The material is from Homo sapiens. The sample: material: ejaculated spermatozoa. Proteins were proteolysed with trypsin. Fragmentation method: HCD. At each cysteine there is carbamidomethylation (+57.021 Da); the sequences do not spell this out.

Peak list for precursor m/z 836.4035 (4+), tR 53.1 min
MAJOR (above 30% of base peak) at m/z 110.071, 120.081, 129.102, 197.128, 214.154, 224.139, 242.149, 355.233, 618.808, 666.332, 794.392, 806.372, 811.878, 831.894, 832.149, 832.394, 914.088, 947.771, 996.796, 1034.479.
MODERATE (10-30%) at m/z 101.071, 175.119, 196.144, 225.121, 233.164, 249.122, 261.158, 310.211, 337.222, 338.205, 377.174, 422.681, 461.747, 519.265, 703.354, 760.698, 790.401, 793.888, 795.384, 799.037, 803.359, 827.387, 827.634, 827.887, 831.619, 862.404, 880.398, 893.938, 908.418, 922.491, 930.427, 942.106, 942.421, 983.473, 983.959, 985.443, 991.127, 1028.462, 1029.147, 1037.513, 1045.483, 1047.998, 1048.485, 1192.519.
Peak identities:
- 214.154: a_2
- 832.394: precursor-NH3++++ 13C
- 996.796: y_26+++
- 832.149: precursor-NH3++++
- 811.878: y_14++
- 242.149: b_2
- 120.081: Imm-F
- 947.771: y_25+++
- 831.894: precursor-H2O++++
- 1034.479: y_27+++
- 224.139: b_2-H2O
- 914.088: y_24+++
- 794.392: y_6
- 355.233: b_3
- 618.808: y_10++
- 666.332: y_5
- 519.265: y_4
- 862.404: y_15++
- 338.205: b_3-NH3
- 337.222: b_3-H2O
- 175.119: y_1
- 880.398: y_23+++
- 922.491: y_7
- 101.071: a_1
- 1047.998: y_18++
- 233.164: int(IF-CO)
- 1037.513: y_8
- 942.106: b_25+++
- 983.473: y_17++
- 760.698: y_20+++
- 799.037: y_21+++
- 1045.483: b_9-H2O
- 461.747: y_7++
- 225.121: b_2-NH3
- 249.122: int(FT)
- 803.359: y_14-NH3++
- 261.158: int(IF)
Suggested sequence: QLIFTTEDN[Deamidated]GKENKTPSSDAQDKQFGTWR (0.75) or QLIFTTEDNGKEN[Deamidated]KTPSSDAQDKQFGTWR (0.20)
These differ only in where the modification sits.
Protein match: Translin-associated protein X (TSNAX, Q99598) | Organism: Homo sapiens